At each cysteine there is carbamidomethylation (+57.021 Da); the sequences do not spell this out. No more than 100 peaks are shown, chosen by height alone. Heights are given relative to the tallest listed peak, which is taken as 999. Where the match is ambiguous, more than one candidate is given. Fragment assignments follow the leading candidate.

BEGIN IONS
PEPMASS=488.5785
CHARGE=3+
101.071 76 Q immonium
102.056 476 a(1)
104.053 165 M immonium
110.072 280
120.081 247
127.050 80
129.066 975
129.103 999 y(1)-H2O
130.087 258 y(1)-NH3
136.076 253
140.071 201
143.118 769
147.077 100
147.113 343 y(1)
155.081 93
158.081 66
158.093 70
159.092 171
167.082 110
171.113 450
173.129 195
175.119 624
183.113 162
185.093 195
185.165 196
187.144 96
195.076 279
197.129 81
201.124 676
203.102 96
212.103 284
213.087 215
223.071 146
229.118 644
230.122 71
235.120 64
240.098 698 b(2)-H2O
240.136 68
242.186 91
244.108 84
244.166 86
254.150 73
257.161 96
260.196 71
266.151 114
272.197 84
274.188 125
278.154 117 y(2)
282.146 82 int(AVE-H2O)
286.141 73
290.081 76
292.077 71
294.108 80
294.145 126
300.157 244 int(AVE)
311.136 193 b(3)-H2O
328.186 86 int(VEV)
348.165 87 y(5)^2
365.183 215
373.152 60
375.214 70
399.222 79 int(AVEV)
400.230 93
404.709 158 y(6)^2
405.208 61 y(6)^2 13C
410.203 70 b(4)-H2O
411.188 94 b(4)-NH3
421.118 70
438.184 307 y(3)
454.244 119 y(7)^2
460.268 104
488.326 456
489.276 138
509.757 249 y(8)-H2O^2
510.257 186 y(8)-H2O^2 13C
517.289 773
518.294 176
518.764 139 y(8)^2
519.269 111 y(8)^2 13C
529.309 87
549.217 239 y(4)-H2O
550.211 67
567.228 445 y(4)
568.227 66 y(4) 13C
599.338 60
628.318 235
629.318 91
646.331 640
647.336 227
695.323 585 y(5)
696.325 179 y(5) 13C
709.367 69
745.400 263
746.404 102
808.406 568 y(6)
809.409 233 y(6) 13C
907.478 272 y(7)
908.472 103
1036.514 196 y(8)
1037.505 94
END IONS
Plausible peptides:
- EQAVEVIKECMK | 0.99
Molecular formula: C61H106N16O21S2; Explained intensity: 38%; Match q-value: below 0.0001; From protein: Proteasome subunit beta (pcb-7, Q7S0B8); Residues: 207-218

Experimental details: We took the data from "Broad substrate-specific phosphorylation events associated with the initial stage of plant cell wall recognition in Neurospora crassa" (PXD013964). The material is from Neurospora crassa. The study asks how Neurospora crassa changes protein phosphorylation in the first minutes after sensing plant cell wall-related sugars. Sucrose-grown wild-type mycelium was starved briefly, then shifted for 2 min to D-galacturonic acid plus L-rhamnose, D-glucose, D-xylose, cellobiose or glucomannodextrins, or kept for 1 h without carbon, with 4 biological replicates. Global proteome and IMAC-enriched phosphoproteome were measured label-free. Experimental condition: strain: FGSC 2489; genotype: wild type; medium: Vogel's salts, pre-grown on 2% sucrose; treatment: D-galacturonic acid + L-rhamnose; dose: 1 mM each; time: 2 minute. Cleavage enzyme: trypsin. Source instrument: Q Exactive.